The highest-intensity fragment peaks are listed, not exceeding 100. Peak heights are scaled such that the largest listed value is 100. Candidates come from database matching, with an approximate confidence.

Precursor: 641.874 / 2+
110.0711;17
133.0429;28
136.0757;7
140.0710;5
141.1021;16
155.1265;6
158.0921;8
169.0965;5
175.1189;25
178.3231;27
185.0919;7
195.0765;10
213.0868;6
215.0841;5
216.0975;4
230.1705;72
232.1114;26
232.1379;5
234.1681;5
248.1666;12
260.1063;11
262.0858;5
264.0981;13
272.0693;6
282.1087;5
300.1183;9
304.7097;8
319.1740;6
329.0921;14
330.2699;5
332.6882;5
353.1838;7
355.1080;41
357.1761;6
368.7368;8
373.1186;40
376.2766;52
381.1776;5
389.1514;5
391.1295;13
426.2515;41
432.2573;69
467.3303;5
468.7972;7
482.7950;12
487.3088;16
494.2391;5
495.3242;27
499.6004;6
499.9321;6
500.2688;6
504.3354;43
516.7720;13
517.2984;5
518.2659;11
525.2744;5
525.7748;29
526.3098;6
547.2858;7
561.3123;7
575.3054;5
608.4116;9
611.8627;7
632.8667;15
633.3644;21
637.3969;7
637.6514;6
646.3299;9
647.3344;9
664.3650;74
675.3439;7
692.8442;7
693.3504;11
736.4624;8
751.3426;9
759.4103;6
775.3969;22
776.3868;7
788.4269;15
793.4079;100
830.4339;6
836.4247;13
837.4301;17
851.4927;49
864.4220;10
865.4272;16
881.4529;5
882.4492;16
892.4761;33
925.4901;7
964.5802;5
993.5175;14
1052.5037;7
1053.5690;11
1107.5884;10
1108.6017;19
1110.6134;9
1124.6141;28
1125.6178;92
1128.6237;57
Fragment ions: 230.1705 intact tag, 432.2573 y4, 851.4927 b5, 426.2515 b5^2+, 495.3242 b2, 175.1189 y1, 633.3644 p-NH3^2+, 110.0711 imm H, 632.8667 p-H2O^2+, 788.4269 y7, 482.7950 b6^2+, 608.4116 b3, 736.4624 b4, 158.0921 y1-NH3, 368.7368 b4^2+, 675.3439 y6, 547.2858 y5, 925.4901 y8, 319.1740 y3, 357.1761 int LQD, 526.3098 b7^2+, 232.1379 y2, 517.2984 b7-H2O^2+, 467.3303 a2, 330.2699 a1, 494.2391 int HLQD, 964.5802 b6
Ranking:
#1 K[TMT6plex]HLQDLSGR, probability 0.75
#2 [TMT6plex]-KHLQDLSGR, probability 0.20
The doubt is over which residue is modified.
Source protein: Alpha-2-macroglobulin receptor-associated protein (LRPAP1, P30533) | Position in protein: 340-348 | Organism: Homo sapiens | Neutral mass: 1281.733 Da

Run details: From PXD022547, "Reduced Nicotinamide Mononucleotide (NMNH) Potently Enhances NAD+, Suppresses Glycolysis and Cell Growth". This sample is of Homo sapiens origin. Proteolytic enzyme: trypsin. Tandem mass spectra were obtained on Orbitrap Fusion Lumos by means of HCD fragmentation.